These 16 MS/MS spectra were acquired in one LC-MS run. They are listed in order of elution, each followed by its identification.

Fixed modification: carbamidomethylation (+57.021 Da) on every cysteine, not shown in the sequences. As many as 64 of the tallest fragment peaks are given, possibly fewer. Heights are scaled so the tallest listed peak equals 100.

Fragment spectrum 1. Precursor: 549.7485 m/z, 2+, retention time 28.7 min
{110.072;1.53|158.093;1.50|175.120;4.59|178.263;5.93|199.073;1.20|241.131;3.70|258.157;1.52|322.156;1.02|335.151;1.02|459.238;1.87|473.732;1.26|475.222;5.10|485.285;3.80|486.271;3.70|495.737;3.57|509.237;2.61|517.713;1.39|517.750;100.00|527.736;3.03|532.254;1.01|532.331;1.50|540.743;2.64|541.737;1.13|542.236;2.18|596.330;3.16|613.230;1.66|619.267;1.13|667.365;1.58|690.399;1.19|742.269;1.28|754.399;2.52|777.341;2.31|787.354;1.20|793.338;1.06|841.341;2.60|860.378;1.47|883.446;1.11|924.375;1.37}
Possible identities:
* TRVECMM(ox)R	90%
* TRVECM(ox)MR	10%
Same sequence; the site is what is uncertain.
Elemental formula: C41H75N15O14S3
Bonds covered: 5 of 7
Species: Rhizobium etli
Observed mass: 1097.482 Da
Identified fragments, taking the likeliest candidate: 158.093 y1-NH3+; 175.120 y1+; 241.131 b2-NH3+; 258.157 b2+; 322.156 y2+; 486.271 b4+; 517.750 parent-CH4SO++; 540.743 parent-H2O++; 613.230 y4+; 742.269 y5+; 777.341 b6+; 841.341 y6+; 860.378 b7-CH4SO+; 924.375 b7+

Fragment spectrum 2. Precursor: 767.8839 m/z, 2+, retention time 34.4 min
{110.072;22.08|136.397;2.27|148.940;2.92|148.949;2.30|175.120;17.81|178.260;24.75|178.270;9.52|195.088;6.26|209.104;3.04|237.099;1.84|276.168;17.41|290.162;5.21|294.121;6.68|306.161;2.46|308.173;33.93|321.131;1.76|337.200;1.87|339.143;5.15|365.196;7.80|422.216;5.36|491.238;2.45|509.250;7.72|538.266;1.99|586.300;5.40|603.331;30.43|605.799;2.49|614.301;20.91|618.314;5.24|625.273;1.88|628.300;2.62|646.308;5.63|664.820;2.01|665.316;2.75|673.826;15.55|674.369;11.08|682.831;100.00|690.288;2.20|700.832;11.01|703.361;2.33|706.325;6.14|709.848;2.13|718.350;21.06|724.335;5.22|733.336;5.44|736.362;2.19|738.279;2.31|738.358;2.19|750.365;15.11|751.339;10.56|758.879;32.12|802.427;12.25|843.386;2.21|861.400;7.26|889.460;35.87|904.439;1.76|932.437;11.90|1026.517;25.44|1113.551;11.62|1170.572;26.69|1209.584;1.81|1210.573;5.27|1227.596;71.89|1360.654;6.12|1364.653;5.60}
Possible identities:
* VAHGGSHSQAPSLMR	99%
Elemental formula: C63H103N23O20S
Bonds covered: 12 of 14
Species: Rhizobium etli
Observed mass: 1533.753 Da
Identified fragments: 110.072 immonium H; 175.120 y1+; 195.088 internal HG; 209.104 internal AH; 290.162 b3-H2O+; 306.161 y2+; 308.173 b3+; 337.200 a4+; 339.143 internal HGGS; 365.196 b4+; 422.216 b5+; 491.238 b6-H2O+; 509.250 b6+; 586.300 y5-NH3+; 603.331 y5+; 614.301 y12++; 618.314 a7+; 628.300 b7-H2O+; 646.308 b7+; 673.826 y13-H2O++; 674.369 y6+; 682.831 y13++; 718.350 y14++; 733.336 b8+; 758.879 parent-H2O++; 802.427 y7+; 843.386 b9-H2O+; 861.400 b9+; 889.460 y8+; 904.439 a10+; 932.437 b10+; 1026.517 y9+; 1113.551 y10+; 1170.572 y11+; 1209.584 y12-H2O+; 1210.573 y12-NH3+; 1227.596 y12+; 1360.654 b14+; 1364.653 y13+

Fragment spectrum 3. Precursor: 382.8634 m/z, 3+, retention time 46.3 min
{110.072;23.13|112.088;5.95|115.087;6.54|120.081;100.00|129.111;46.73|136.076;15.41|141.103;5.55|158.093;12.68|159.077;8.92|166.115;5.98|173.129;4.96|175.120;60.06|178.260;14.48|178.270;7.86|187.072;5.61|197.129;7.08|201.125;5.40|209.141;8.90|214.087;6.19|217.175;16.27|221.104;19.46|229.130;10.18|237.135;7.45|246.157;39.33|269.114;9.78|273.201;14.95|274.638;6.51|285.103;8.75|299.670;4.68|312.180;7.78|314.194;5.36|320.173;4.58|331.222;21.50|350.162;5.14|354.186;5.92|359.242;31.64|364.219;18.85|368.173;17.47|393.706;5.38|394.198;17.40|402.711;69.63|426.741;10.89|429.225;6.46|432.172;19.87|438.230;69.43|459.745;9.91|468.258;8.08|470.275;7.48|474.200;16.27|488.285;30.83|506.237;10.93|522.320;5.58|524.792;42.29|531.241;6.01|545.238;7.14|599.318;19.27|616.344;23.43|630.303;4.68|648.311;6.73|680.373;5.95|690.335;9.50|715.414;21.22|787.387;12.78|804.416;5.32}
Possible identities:
* FM(ox)HVQELAR	99%
Elemental formula: C50H79N15O14S
Bonds covered: 7 of 8
Species: Rhizobium etli
Observed mass: 1145.568 Da
Identified fragments: 110.072 immonium H; 112.088 immonium R-NH3; 120.081 immonium F; 158.093 y1-NH3+; 175.120 y1+; 229.130 y2-NH3+; 246.157 y2+; 299.670 y5-H2O++; 359.242 y3+; 368.173 b3-CH4SO+; 426.741 y7++; 432.172 b3+; 470.275 y4-H2O+; 488.285 y4+; 531.241 b4+; 599.318 y5-NH3+; 616.344 y5+; 715.414 y6+

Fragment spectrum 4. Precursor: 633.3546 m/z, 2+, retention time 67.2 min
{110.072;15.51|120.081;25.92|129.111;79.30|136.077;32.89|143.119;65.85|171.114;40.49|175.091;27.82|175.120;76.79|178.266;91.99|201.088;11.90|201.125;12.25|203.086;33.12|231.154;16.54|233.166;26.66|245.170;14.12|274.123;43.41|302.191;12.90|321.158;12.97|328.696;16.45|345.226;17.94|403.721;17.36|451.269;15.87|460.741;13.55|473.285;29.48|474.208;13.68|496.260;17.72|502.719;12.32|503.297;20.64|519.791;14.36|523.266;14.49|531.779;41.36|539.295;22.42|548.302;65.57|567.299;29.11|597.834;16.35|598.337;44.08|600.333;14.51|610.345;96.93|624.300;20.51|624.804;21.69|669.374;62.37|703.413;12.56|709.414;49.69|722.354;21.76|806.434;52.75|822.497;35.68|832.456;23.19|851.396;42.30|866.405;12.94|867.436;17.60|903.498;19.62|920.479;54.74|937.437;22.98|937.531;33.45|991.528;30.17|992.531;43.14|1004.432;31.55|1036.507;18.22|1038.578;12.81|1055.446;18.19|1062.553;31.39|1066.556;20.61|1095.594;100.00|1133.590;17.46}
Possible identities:
* AVGTDLVHQAVR	99%
Elemental formula: C54H92N18O17
Bonds covered: 10 of 11
Species: Rhizobium etli
Observed mass: 1264.695 Da
Identified fragments: 110.072 immonium H; 143.119 a2+; 171.114 b2+; 175.120 y1+; 345.226 y3+; 473.285 y4+; 519.791 y9++; 539.295 y10-H2O++; 548.302 y10++; 597.834 y11++; 610.345 y5+; 709.414 y6+; 822.497 y7+; 937.531 y8+; 1038.578 y9+; 1095.594 y10+
Probably mixed in: MAAANHAFYLR/2 at m/z 632.82, with 203.086 b2+; 274.123 b3+; 451.269 y3+; 598.337 y4+; 669.374 y5+; 806.434 y6+; 920.479 y7+; 1062.553 y9+; 1133.590 y10+

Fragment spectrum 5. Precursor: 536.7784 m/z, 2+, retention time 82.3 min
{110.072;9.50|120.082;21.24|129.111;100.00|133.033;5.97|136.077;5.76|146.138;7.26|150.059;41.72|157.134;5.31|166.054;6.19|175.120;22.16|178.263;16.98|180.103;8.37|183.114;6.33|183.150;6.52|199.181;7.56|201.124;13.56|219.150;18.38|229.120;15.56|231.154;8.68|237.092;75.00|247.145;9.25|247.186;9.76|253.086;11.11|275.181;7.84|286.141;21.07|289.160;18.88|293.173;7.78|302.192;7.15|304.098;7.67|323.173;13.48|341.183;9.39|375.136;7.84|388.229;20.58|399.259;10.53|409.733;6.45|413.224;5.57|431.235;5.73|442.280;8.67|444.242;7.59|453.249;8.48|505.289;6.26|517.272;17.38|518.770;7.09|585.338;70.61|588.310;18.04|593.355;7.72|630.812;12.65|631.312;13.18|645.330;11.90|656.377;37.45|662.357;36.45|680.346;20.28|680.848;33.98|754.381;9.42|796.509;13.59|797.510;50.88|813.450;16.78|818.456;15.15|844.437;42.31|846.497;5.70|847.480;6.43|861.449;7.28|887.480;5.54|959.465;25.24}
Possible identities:
* LDGMAPALER	99%
Elemental formula: C45H77N13O15S
Bonds covered: 6 of 9
Species: Rhizobium etli
Observed mass: 1071.542 Da
Identified fragments: 175.120 y1+; 201.124 a2+; 229.120 b2+; 286.141 b3+; 293.173 y5++; 304.098 internal DGM; 375.136 internal DGMA; 585.338 y5+; 656.377 y6+; 844.437 y8+; 959.465 y9+

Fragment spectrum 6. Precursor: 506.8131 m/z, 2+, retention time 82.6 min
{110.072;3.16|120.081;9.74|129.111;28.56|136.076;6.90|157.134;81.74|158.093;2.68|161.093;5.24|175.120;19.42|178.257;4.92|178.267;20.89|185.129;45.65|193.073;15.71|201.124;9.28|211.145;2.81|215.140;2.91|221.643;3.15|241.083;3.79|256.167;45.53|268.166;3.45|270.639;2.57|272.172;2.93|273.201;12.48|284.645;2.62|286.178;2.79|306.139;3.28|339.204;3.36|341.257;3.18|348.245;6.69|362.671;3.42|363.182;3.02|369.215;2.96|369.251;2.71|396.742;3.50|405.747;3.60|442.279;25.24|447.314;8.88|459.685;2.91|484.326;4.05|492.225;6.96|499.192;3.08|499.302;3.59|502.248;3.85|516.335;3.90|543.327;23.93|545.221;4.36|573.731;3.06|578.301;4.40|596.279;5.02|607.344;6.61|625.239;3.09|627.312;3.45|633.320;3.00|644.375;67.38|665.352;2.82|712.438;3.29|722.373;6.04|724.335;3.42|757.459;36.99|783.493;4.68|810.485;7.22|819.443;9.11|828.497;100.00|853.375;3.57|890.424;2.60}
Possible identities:
* AIALTTPVAR	99%
Elemental formula: C45H81N13O13
Bonds covered: 6 of 9
Species: Rhizobium etli
Observed mass: 1011.612 Da
Identified fragments: 157.134 a2+; 158.093 y1-NH3+; 175.120 y1+; 185.129 b2+; 215.140 internal LT; 256.167 b3+; 268.166 internal PVA; 286.178 internal ALT; 341.257 a4+; 369.215 internal TPVA; 369.251 b4+; 405.747 y8-H2O++; 442.279 y4+; 543.327 y5+; 644.375 y6+; 757.459 y7+; 810.485 y8-H2O+; 828.497 y8+

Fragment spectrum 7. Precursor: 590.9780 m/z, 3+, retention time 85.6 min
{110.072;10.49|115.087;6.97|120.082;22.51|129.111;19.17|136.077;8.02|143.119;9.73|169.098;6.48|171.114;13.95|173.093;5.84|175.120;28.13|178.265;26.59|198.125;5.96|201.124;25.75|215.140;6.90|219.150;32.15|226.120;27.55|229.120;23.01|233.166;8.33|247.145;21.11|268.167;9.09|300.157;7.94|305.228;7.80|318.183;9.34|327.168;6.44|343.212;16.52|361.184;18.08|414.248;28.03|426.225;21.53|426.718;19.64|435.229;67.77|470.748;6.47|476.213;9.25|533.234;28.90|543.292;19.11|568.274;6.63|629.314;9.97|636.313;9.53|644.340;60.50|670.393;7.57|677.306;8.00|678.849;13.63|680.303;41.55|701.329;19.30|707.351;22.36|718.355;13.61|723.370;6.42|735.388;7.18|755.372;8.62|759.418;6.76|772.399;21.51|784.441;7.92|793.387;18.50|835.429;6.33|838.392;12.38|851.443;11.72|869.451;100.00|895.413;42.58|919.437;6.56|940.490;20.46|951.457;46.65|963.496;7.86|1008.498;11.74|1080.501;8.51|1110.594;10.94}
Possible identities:
* FVAANSAGIAPQTEAPAR	99%
Elemental formula: C77H123N23O25
Bonds covered: 12 of 17
Species: Rhizobium etli
Observed mass: 1769.912 Da
Identified fragments: 120.082 immonium F; 143.119 internal VA-CO; 169.098 internal AP; 171.114 internal VA; 175.120 y1+; 198.125 internal PQ-CO; 219.150 a2+; 226.120 internal PQ; 247.145 b2+; 318.183 b3+; 327.168 internal PQT; 343.212 y3+; 414.248 y4+; 426.225 y8-H2O++; 426.718 y8-NH3++; 435.229 y8++; 470.748 y9++; 543.292 y5+; 644.340 y6+; 701.329 b8-NH3+; 718.355 b8+; 755.372 y7-NH3+; 772.399 y7+; 851.443 y8-H2O+; 869.451 y8+; 940.490 y9+; 1110.594 y11+

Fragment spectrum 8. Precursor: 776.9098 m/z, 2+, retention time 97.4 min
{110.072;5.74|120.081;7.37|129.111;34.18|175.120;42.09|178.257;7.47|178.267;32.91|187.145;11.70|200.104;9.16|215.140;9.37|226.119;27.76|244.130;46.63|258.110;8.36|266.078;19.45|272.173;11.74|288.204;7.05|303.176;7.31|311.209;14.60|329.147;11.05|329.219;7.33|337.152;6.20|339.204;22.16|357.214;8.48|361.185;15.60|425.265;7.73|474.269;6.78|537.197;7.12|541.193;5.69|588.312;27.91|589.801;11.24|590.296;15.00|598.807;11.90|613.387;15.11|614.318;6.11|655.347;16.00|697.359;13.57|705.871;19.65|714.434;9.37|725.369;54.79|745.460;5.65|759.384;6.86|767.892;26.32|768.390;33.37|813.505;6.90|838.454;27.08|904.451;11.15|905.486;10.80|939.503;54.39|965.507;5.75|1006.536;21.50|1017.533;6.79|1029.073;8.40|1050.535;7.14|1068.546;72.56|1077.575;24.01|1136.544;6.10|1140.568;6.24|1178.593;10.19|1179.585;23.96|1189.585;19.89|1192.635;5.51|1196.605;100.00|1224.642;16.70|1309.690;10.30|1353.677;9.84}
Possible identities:
* AATIQETIHNIADR	99%
Elemental formula: C65H109N21O23
Bonds covered: 11 of 13
Species: Rhizobium etli
Observed mass: 1551.805 Da
Identified fragments: 110.072 immonium H; 175.120 y1+; 187.145 internal TI-CO; 215.140 internal TI; 226.119 b3-H2O+; 244.130 b3+; 258.110 internal QE; 329.219 a4+; 339.204 b4-H2O+; 357.214 b4+; 361.185 y3+; 474.269 y4+; 588.312 y5+; 589.801 y10-H2O++; 590.296 y10-NH3++; 598.807 y10++; 614.318 b6+; 655.347 y11++; 697.359 b7-H2O+; 705.871 y12++; 725.369 y6+; 768.390 parent-NH3++; 838.454 y7+; 939.503 y8+; 965.507 b9+; 1050.535 y9-H2O+; 1068.546 y9+; 1178.593 y10-H2O+; 1179.585 y10-NH3+; 1192.635 b11+; 1196.605 y10+; 1309.690 y11+

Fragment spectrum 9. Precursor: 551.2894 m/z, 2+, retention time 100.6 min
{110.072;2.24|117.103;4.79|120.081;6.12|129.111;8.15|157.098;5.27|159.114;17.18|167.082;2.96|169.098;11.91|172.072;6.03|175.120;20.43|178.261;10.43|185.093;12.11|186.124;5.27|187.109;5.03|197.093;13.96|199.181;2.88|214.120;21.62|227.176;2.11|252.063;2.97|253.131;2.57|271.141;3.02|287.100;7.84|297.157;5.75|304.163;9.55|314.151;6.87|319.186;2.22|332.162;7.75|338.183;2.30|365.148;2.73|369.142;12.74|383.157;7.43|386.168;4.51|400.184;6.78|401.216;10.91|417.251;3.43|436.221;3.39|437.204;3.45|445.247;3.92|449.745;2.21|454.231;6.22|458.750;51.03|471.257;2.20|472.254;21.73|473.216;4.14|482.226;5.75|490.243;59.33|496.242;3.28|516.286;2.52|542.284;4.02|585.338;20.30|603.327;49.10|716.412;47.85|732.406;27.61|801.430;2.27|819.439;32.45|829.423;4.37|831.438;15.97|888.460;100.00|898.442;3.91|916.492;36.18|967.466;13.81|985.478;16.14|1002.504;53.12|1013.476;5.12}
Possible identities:
* VNGDLIWER	99%
Elemental formula: C49H76N14O15
Bonds covered: 8 of 8
Species: Rhizobium etli
Observed mass: 1100.564 Da
Identified fragments: 172.072 internal NG; 175.120 y1+; 186.124 a2+; 197.093 b2-NH3+; 199.181 internal LI-CO; 214.120 b2+; 227.176 internal LI; 253.131 b3-H2O+; 271.141 b3+; 287.100 internal NGD; 304.163 y2+; 369.142 b4-NH3+; 386.168 b4+; 400.184 internal NGDL; 436.221 y7-NH3++; 473.216 y3-NH3+; 482.226 b5-NH3+; 490.243 y3+; 542.284 parent-H2O++; 603.327 y4+; 716.412 y5+; 831.438 y6+; 888.460 y7+; 985.478 y8-NH3+; 1002.504 y8+

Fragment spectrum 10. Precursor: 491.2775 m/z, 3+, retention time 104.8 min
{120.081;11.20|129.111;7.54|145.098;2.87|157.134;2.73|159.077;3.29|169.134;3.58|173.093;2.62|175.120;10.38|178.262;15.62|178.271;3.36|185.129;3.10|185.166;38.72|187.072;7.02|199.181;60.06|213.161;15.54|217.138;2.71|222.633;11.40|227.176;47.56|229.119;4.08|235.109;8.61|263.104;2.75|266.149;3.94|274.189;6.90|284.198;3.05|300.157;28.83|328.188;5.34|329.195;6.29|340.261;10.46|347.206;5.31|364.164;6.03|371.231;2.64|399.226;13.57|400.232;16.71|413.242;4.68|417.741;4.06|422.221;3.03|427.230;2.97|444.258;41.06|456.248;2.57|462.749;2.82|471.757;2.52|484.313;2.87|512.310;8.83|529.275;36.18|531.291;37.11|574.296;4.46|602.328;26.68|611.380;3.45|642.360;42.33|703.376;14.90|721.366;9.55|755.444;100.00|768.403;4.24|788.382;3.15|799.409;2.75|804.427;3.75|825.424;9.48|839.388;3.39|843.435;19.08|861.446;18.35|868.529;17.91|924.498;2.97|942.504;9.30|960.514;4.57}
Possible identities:
* VLDALVGTTASPATR	99%
Elemental formula: C63H110N18O22
Bonds covered: 12 of 14
Species: Rhizobium etli
Observed mass: 1470.811 Da
Identified fragments: 175.120 y1+; 185.166 a2+; 213.161 b2+; 222.633 y4++; 266.149 y5++; 284.198 internal ALV; 300.157 internal LDA; 328.188 b3+; 329.195 y3-H2O+; 347.206 y3+; 371.231 a4+; 399.226 b4+; 413.242 internal LDAL; 422.221 y9-H2O++; 427.230 y4-NH3+; 444.258 y4+; 471.757 y10-H2O++; 484.313 a5+; 512.310 b5+; 531.291 y5+; 602.328 y6+; 611.380 b6+; 703.376 y7+; 804.427 y8+; 843.435 y9-H2O+; 861.446 y9+; 942.504 y10-H2O+; 960.514 y10+
Probably mixed in: ILLIEAGPR/2 at m/z 491.31, with 227.176 b2+; 340.261 b3+; 400.232 y4+; 529.275 y5+; 642.360 y6+; 755.444 y7+; 868.529 y8+

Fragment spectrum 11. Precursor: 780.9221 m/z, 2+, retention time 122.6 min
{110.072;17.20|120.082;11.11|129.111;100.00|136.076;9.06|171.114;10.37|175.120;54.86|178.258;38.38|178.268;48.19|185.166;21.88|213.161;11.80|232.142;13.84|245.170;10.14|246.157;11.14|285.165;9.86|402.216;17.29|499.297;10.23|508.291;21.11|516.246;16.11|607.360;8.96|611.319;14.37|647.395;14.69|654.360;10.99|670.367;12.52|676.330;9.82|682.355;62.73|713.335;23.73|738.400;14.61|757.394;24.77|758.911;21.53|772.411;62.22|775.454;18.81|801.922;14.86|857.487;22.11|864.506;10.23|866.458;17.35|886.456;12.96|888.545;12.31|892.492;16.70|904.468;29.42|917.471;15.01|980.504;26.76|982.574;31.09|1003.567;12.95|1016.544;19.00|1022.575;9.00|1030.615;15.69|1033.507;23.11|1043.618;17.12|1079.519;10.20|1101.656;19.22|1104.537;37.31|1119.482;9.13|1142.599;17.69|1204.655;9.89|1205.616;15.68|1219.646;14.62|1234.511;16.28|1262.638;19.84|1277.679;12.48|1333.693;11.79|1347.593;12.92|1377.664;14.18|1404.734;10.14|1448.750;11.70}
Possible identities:
* RAEICLANITPFR	90%
Elemental formula: C68H113N21O19S
Bonds covered: 5 of 12
Species: Rhizobium etli
Observed mass: 1559.830 Da
Identified fragments: 120.082 immonium F; 129.111 a1+; 175.120 y1+; 402.216 y3-NH3+; 611.319 b11-H2O++; 772.411 parent-NH3++; 1142.599 b10+; 1204.655 y10+; 1333.693 y11+; 1404.734 y12+

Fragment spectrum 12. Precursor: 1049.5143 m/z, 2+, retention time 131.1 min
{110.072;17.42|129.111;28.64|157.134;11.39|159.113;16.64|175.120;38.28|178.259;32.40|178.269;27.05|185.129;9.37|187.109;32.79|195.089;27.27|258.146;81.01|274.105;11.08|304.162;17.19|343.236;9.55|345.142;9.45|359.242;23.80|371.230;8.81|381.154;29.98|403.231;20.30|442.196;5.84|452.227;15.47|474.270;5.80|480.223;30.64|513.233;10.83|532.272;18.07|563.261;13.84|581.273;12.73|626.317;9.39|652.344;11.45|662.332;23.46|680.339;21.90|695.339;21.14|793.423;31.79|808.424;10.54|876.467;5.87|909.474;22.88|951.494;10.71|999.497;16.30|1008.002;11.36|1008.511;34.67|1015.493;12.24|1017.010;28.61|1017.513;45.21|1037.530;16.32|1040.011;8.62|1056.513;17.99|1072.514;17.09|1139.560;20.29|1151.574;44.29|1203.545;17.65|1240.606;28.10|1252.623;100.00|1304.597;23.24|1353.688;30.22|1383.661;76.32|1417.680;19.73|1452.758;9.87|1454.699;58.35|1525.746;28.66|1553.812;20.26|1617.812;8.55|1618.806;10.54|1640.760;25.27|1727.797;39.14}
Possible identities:
* SVAISDAAMTNQTLYEVER	99%
Elemental formula: C88H144N24O33S
Bonds covered: 17 of 18
Species: Rhizobium etli
Observed mass: 2097.014 Da
Identified fragments: 157.134 internal AI-CO; 159.113 a2+; 175.120 y1+; 185.129 internal AI; 187.109 b2+; 258.146 b3+; 274.105 internal SDA; 304.162 y2+; 343.236 a4+; 345.142 internal SDAA; 371.230 b4+; 403.231 y3+; 532.272 y4+; 626.317 b7-H2O+; 695.339 y5+; 808.424 y6+; 909.474 y7+; 1037.530 y8+; 1151.574 y9+; 1252.623 y10+; 1383.661 y11+; 1454.699 y12+; 1525.746 y13+; 1640.760 y14+; 1727.797 y15+

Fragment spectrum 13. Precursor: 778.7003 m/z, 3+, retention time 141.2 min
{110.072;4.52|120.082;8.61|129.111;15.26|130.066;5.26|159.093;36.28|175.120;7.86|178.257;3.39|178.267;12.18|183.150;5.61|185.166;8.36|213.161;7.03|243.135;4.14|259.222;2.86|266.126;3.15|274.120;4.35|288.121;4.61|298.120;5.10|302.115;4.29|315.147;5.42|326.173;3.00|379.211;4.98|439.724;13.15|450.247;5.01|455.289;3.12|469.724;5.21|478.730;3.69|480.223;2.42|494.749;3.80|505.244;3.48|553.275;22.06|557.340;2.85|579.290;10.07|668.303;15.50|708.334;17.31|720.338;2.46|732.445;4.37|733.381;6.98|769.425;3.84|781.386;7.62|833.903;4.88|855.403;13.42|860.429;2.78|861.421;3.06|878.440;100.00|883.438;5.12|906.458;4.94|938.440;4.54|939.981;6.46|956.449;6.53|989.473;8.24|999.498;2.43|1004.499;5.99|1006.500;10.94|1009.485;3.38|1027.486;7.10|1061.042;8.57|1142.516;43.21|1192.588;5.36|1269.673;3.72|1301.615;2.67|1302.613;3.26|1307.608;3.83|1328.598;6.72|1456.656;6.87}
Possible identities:
* HGAIAEEFTADWQPLDGGTYR	99%
Elemental formula: C104H148N28O34
Bonds covered: 15 of 20
Species: Rhizobium etli
Observed mass: 2333.079 Da
Identified fragments: 110.072 immonium H; 120.082 immonium F; 159.093 immonium W; 175.120 y1+; 266.126 b3+; 274.120 internal DW-CO; 288.121 internal TAD; 302.115 internal DW; 315.147 internal WQ; 326.173 internal PLD; 379.211 b4+; 439.724 y8++; 450.247 b5+; 469.724 b9-H2O++; 478.730 b9++; 494.749 y9-H2O++; 505.244 b10-H2O++; 553.275 y5+; 579.290 b6+; 668.303 y6+; 708.334 b7+; 781.386 y7+; 833.903 b15++; 855.403 b8+; 860.429 y8-H2O+; 861.421 y8-NH3+; 878.440 y8+; 938.440 b9-H2O+; 956.449 b9+; 989.473 y9-NH3+; 999.498 a10+; 1006.500 y9+; 1009.485 b10-H2O+; 1027.486 b10+; 1142.516 b11+; 1192.588 y10+; 1307.608 y11+; 1328.598 b12+; 1456.656 b13+

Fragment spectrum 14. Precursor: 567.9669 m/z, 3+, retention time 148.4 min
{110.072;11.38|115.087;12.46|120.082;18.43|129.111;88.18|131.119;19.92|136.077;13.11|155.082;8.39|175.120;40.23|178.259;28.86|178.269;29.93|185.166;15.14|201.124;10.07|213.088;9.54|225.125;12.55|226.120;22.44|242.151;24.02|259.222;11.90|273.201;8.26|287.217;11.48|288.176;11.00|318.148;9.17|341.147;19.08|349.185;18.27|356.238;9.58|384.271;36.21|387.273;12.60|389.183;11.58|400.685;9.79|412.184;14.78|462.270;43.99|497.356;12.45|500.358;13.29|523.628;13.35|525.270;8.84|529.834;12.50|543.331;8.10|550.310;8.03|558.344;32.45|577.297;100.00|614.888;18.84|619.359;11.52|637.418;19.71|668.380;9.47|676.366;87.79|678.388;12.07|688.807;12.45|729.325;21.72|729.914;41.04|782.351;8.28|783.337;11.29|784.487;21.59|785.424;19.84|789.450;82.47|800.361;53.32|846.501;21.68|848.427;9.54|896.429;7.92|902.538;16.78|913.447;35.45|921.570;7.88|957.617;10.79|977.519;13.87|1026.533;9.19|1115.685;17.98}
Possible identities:
* GPYAPDQAILVDLSSR	99%
Elemental formula: C75H120N20O25
Bonds covered: 11 of 15
Species: Rhizobium etli
Observed mass: 1700.879 Da
Identified fragments: 136.077 immonium Y; 155.082 b2+; 175.120 y1+; 201.124 internal LS; 213.088 internal PD; 318.148 b3+; 341.147 internal PDQ; 349.185 y3+; 389.183 b4+; 412.184 internal APDQ; 462.270 y4+; 525.270 internal PDQAI; 577.297 y5+; 676.366 y6+; 729.325 b7+; 782.351 b8-H2O+; 783.337 b8-NH3+; 789.450 y7+; 800.361 b8+; 902.538 y8+; 913.447 b9+; 1026.533 b10+

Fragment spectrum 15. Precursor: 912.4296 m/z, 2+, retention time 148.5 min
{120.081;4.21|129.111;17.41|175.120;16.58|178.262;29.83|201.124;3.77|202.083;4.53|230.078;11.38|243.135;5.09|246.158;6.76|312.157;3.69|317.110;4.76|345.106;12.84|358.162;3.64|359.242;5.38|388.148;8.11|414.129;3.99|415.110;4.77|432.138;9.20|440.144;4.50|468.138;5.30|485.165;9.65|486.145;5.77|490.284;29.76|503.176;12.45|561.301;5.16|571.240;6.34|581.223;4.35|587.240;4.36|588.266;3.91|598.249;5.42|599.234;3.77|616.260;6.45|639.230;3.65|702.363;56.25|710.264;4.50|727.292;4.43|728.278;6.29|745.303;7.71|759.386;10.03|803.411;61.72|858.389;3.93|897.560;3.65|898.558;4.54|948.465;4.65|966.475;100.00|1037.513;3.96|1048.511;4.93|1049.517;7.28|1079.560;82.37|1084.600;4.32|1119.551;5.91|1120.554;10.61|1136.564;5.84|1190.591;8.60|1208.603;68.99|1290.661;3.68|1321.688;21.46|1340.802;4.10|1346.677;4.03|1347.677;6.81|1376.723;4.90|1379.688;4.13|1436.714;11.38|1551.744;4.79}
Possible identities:
* ASNDDLELYTPDMLAR	99%
Elemental formula: C77H122N20O29S
Bonds covered: 12 of 15
Species: Rhizobium etli
Observed mass: 1822.845 Da
Identified fragments: 175.120 y1+; 202.083 internal SN; 230.078 internal ND; 243.135 internal LE; 246.158 y2+; 317.110 internal SND; 345.106 internal NDD; 358.162 internal DLE; 359.242 y3+; 388.148 b4+; 432.138 internal SNDD; 485.165 b5-H2O+; 486.145 b5-NH3+; 490.284 y4+; 503.176 b5+; 588.266 a6+; 598.249 b6-H2O+; 599.234 b6-NH3+; 616.260 b6+; 702.363 y6+; 727.292 b7-H2O+; 728.278 b7-NH3+; 745.303 b7+; 803.411 y7+; 858.389 b8+; 948.465 y8-H2O+; 966.475 y8+; 1079.560 y9+; 1190.591 y10-H2O+; 1208.603 y10+; 1321.688 y11+; 1436.714 y12+; 1551.744 y13+

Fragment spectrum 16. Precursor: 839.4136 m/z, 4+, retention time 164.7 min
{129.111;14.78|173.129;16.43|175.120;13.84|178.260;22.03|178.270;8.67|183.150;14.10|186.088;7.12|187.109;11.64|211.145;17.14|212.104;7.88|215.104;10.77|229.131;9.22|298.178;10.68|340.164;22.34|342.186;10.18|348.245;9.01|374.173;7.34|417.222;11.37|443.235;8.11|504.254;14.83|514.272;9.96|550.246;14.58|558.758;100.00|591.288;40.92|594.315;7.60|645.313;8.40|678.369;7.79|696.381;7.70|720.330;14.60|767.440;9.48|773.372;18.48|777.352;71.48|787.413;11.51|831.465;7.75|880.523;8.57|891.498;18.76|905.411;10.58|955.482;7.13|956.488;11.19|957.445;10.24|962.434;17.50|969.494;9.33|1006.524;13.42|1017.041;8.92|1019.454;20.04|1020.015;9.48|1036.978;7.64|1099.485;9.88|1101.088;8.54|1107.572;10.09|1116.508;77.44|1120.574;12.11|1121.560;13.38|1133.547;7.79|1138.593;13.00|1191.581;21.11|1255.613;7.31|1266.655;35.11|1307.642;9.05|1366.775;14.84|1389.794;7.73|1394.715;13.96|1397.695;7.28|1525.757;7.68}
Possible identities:
* SLPIMTAMGAPVIFDATHSVAQPGGQGESSGGQR	90%
Elemental formula: C142H228N42O48S2
Bonds covered: 14 of 33
Species: Rhizobium etli
Observed mass: 3353.625 Da
Identified fragments: 173.129 a2+; 175.120 y1+; 183.150 internal LP-CO; 186.088 internal GQ; 187.109 internal SV; 211.145 internal LP; 212.104 internal PGG; 298.178 b3+; 340.164 internal QPGG; 342.186 internal PIM; 417.222 y4+; 443.235 internal PIMT; 504.254 y5+; 514.272 internal PIMTA; 550.246 y12-NH3++; 558.758 y12++; 591.288 y6+; 645.313 internal PIMTAM; 696.381 b7-H2O+; 720.330 y7+; 777.352 y8+; 905.411 y9+; 955.482 b10-H2O+; 962.434 y10+; 1019.454 y11+; 1036.978 y21++; 1099.485 y12-NH3+; 1116.508 y12+; 1191.581 y24++; 1255.613 y26++

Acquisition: Sample from Rhizobium etli CFN 42. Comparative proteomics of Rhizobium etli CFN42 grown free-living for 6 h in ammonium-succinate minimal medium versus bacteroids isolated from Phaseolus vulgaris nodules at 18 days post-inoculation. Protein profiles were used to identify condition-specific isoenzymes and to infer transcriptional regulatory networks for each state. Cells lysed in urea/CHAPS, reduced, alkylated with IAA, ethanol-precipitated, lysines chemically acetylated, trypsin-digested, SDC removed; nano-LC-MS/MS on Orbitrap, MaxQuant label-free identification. The sample: strain: CFN42; material: bacteroids from root nodules; setting: symbiosis with Phaseolus vulgaris; time: 18 days post-inoculation. The digestion used trypsin. Which instrument and fragmentation? LTQ and HCD.